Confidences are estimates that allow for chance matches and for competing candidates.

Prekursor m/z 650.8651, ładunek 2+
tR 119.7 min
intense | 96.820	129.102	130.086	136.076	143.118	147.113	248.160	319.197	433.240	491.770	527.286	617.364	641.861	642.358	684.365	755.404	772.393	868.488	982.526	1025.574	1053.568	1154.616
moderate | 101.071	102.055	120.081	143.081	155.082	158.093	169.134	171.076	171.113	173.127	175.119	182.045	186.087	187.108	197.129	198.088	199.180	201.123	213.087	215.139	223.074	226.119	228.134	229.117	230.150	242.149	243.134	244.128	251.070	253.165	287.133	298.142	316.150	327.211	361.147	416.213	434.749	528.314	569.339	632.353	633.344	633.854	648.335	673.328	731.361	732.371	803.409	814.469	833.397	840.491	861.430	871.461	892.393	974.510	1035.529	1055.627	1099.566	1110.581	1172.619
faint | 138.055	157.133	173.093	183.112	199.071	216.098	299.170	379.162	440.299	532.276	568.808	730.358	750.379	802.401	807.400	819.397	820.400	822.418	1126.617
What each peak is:
  147.113 y1
  248.160 y2
  319.197 y3
  433.240 y4
  617.364 y6
  861.430 y8
  974.510 y9
  171.113 b1
  327.211 b2
  440.299 b3
  569.339 b4
  684.365 b5
  755.404 b6
  868.488 b7
  434.749 b7^2+
  982.526 b8
  491.770 b8^2+
  1053.568 b9
  527.286 b9^2+
  1154.616 b10
  129.102 y1-H2O
  130.086 y1-NH3
  230.150 y2-H2O
  416.213 y4-NH3
  528.314 y5-H2O
  568.808 b10-H2O^2+
  143.118 a1
  840.491 a7
  1025.574 a9
  1126.617 a10
  641.861 parent-H2O^2+
  155.082 int. AT-H2O
  158.093 int. NA-CO
  173.093 int. AT
  186.087 int. NA
  215.139 int. LE-CO
  228.134 int. IN
  243.134 int. LE
  287.133 int. NAT
  299.170 int. AIN
  102.055 immonium E
  642.358 parent-H2O^2+ isotope
Match: (+57.02)-LRLEDAINATK, 0.85
Modifications: carbamidomethylation on the N-terminus | Calculated mass: 1299.7147 Da | Precursor neutral mass: 1299.716 Da | Residues whose order the peaks leave open: none

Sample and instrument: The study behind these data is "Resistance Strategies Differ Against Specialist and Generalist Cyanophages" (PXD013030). Recorded for this sample: organism: Synechococcus; treatment: uninfected. Digestion of the proteins employed trypsin. Fragment spectra were generated by HCD and measured on Q Exactive.